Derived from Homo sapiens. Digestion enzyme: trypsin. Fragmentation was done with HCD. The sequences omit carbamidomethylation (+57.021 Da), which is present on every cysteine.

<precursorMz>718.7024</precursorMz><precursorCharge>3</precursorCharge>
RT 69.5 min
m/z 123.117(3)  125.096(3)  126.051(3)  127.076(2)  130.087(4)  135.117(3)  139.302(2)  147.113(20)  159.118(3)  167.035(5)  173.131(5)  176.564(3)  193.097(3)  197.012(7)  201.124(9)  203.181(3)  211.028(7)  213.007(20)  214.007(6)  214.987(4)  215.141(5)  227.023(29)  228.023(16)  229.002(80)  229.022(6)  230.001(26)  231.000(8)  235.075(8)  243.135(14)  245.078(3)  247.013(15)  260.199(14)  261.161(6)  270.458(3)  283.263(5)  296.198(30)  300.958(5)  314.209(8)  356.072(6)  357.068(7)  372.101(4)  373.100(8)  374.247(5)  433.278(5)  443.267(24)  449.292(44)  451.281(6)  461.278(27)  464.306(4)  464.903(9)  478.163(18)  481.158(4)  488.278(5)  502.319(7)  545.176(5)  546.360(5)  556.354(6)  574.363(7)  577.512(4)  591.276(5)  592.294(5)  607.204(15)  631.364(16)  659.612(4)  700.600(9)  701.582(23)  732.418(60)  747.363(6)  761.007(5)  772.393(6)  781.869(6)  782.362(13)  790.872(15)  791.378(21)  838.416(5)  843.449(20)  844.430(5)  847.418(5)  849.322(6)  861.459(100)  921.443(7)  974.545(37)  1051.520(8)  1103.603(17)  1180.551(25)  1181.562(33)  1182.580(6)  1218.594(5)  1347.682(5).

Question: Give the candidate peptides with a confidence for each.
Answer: ISIFLSM(ox)QDEIETEEIIK
How sure: 99%

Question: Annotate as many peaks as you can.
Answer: y7 (861.459), y6 (732.418), y8 (974.545), b10+i (1181.562), b3-18 (296.198), b4 (461.278), b10 (1180.551), b4-18 (443.267), y13^2+i (791.378), y1 (147.113), y7-18 (843.449), internal-SM(ox)QD (478.163), y5 (631.364), y13^2 (790.872), y2 (260.199), internal-EI (243.135), y13-17^2 (782.362), b2 (201.124), b9 (1051.520), b3 (314.209), internal-SM(ox) (235.075), b5 (574.363), y13-18^2 (781.869), y12^2 (747.363), b5-18 (556.354), internal-IF (261.161), internal-IFL (374.247), y14^2 (847.418), a2 (173.131), internal-EI-28 (215.141), y14-18^2 (838.416), y7-17 (844.430), y1-17 (130.087), internal-DE (245.078)

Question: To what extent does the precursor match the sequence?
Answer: Error +1.9 ppm vs. calculated m/z 718.7011.

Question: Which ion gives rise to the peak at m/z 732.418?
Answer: m/z 732.418 is due to y6, that is, the last 6 residues (TEEIIK), charge 1+.

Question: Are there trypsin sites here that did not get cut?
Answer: The peptide contains none.

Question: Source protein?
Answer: 5-formyltetrahydrofolate cyclo-ligase (MTHFS, P49914), residues 52 to 69.